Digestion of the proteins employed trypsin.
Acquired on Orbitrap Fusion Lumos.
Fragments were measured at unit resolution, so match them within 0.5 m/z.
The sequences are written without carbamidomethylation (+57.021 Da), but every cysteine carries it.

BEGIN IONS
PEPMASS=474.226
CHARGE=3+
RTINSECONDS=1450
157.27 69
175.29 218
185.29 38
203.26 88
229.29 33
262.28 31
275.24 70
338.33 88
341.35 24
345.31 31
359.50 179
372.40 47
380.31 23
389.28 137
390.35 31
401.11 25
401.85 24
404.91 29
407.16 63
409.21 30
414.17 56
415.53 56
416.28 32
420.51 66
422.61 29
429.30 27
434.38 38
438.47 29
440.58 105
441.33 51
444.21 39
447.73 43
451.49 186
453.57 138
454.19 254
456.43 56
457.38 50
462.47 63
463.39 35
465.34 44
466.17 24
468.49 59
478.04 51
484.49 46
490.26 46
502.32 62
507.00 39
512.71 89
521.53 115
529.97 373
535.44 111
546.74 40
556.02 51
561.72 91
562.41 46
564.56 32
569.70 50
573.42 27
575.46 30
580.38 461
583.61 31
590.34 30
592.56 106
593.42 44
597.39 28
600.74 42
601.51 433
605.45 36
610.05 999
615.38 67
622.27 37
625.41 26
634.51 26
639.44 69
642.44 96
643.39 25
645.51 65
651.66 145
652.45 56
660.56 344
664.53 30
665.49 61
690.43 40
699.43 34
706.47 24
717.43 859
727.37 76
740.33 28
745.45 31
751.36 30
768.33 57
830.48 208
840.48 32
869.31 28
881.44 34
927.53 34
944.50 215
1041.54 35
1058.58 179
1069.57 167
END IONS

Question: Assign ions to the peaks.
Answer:
m/z 338.33: y2
m/z 451.49: y3
m/z 580.38: y4
m/z 717.43: y5
m/z 359.50: y5^2+
m/z 830.48: y6
m/z 944.50: y7
m/z 1058.58: y8
m/z 529.97: y8^2+
m/z 610.05: y9^2+
m/z 660.56: y10^2+
m/z 440.58: y10^3+
m/z 203.26: b2
m/z 562.41: y4-H2O
m/z 175.29: y1 or a2

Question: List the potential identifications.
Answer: TTCNNIHEIYR, very high

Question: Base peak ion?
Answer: That peak, m/z 610.05, is y9^2+: the last 9 residues (CNNIHEIYR), charge 2+.

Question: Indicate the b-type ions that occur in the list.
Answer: b2.

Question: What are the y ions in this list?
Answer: y2, y3, y4, y5, y6, y7, y8, y9 and y10.